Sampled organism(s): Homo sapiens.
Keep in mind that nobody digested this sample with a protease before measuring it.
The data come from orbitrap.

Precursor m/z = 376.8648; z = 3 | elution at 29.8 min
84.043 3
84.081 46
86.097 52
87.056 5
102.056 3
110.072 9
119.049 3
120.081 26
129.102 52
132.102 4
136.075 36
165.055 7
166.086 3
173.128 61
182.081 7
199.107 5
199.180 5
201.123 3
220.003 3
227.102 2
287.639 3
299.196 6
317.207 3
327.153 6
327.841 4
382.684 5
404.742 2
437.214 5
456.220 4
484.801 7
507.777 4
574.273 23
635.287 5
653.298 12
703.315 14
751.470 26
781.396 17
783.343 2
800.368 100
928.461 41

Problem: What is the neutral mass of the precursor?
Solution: Evaluating 3 × (m/z − 1.00728) gives 1127.573 Da.

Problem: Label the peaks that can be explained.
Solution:
* 166.086 = y1
* 437.214 = y3
* 574.273 = y4
* 287.639 = y4^2+
* 703.315 = y5
* 800.368 = y6
* 928.461 = y7
* 201.123 = b2
* 783.343 = y6-17
* 456.220 = y7-17^2+
* 173.128 = a2
* 199.107 = int. PE-28
* 227.102 = int. PE
* 635.287 = int. PEHRD
* 84.043 = imm E-18
* 84.081 = imm K-17
* 86.097 = imm L/I
* 102.056 = imm E
* 110.072 = imm H
* 120.081 = imm F

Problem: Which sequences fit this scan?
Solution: SLKPEHRDF, firm

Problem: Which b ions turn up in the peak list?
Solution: b2.

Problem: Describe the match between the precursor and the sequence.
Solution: A theoretical m/z of 376.8647 puts the error at +0.2 ppm.